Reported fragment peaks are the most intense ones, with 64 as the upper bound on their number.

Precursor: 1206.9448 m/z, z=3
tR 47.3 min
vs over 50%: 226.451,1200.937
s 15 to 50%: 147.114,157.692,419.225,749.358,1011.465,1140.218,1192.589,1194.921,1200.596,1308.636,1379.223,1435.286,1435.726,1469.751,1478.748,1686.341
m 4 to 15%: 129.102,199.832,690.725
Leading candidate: LSSPATLNSRVATVSLPRSCAAAGTECLISGWGNTK
P(correct): 60%
Lower-ranked matches: none in contention
Explained peaks: {"y1+": 147.114, "y4+": 419.225, "y7+": 749.358, "y12+": 1308.636, "y20++": 1011.465, "b28++": 1379.223, "b29++": 1435.726, "b34++": 1686.341, "y1-H2O+": 129.102, "p-H2O+++": 1200.937}

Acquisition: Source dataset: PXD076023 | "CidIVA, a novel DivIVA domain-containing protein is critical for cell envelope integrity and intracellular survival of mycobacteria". Experimental condition: organism: Mycobacterium smegmatis; material: cell lysate immunoprecipitate; treatment: anti-FLAG pull-down; time: 12 h growth. The digesting enzyme was trypsin. These are HCD spectra acquired on orbitrap.